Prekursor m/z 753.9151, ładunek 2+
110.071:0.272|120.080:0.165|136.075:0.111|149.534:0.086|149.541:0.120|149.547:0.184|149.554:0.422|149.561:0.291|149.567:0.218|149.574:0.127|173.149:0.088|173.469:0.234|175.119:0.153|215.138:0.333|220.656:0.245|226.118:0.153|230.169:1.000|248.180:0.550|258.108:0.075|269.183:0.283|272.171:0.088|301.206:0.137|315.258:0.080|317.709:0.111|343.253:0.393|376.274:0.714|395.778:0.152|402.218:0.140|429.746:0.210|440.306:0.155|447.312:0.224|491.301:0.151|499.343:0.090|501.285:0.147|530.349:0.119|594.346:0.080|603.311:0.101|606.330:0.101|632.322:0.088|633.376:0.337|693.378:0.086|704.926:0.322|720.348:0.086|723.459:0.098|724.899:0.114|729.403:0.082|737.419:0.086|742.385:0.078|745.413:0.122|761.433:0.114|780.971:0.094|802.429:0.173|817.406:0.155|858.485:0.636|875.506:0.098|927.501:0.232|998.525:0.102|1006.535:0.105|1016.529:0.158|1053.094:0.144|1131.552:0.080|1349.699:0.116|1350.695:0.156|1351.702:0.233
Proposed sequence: (tmt)-AAEMGLVDDK(tmt) - almost certain, 99%
PTMs: a TMT 6/10/11-plex tag on the N-terminus and a TMT 6/10/11-plex tag on K10
Chemical formula: C59[13C]8H113N13[15N]2O21S
Theoretical neutral mass: 1505.8165 Da
Precursor mass error: -0.6 ppm
Explained intensity: 25%
Source protein: Small ribosomal subunit protein uS5m (CTHT_0005690, G0RY75)
Location: 77-86
Species: Chaetomium thermophilum
Observed mass: 1505.816 Da
Identified fragments: 376.274 (y1), 491.301 (y2), 606.330 (y3), 875.506 (y6), 1006.535 (y7), 301.206 (b1), 501.285 (b3), 632.322 (b4), 802.429 (b6), 1016.529 (b8), 1131.552 (b9), 429.746 (y6-17(2+)), 230.169 (cleaved tag)

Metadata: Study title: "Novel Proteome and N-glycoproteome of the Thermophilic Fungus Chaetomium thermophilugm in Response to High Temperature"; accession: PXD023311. Organism of origin: Thermochaetoides thermophila. Sample conditions: strain: CGMCC 3.17990; material: mycelium; medium: CCM medium; time: 3 days growth; temperature: 30, 50 and 55 °C mixed in one TMT set; fraction: 7. The sample was digested using trypsin. Fragmentation by HCD; spectra measured on Q Exactive Plus.